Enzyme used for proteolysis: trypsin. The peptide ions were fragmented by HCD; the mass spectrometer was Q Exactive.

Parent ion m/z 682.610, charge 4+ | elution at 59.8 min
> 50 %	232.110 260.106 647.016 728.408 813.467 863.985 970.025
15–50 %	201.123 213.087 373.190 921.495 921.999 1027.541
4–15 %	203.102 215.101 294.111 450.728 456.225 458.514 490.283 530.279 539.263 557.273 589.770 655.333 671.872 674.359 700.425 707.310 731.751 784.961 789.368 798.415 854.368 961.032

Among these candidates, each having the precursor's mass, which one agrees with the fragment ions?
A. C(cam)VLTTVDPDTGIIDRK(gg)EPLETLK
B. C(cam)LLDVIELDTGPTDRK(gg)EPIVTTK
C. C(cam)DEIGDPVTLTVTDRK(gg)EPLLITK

A, C(cam)VLTTVDPDTGIIDRK(gg)EPLETLK.

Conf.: very high, 99%
Explained peaks: 201.12: internal-TV, 203.10: internal-TT, 213.09: internal-DP, 215.10: internal-VD, 232.11: a2, 260.11: b2, 373.19: b3, 456.23: b4-H2O, 490.28: y4, 557.27: b5-H2O, 647.02: y16+++, 671.87: y10++, 674.36: b6, 700.43: y6, 728.41: y11++, 784.96: y12++, 789.37: b7, 813.47: y13++, 863.99: y14++, 921.50: y15++, 961.03: y16-H2O++, 970.03: y16++, 1027.54: y17++